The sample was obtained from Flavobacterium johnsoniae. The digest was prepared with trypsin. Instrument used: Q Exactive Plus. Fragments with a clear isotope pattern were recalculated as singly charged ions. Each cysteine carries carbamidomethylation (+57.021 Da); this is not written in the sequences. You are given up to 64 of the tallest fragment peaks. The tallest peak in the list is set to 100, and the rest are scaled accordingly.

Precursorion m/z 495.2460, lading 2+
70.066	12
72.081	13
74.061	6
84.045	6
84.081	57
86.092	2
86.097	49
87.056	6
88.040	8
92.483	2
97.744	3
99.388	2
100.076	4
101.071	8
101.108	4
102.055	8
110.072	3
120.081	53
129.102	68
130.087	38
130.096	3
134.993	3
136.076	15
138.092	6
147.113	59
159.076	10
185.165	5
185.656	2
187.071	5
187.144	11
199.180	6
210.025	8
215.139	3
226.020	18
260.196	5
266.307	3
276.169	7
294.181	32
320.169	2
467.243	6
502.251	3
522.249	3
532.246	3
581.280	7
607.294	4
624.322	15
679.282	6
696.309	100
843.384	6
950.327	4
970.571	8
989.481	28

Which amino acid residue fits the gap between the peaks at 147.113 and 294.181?
The match is phenylalanine (F): gap 147.068, residue mass 147.068.

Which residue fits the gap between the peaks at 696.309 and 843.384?
Subtraction gives 147.075, which matches the residue mass of phenylalanine (F) (147.068).

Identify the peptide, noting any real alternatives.
- RYFNDFK, 0.98

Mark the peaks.
147.11 -> y1, 294.18 -> y2, 320.17 -> b2, 467.24 -> b3, 581.28 -> b4, 696.31 -> b5, 843.38 -> b6, 129.10 -> y1-H2O, 130.09 -> y1-NH3, 276.17 -> y2-H2O, 679.28 -> b5-NH3, 989.48 -> prec, 84.08 -> imm K-NH3, 87.06 -> imm N, 88.04 -> imm D, 101.11 -> imm K, 120.08 -> imm F, 136.08 -> imm Y

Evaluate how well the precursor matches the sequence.
The calculated m/z comes out at 495.2456, for an error of +0.8 ppm.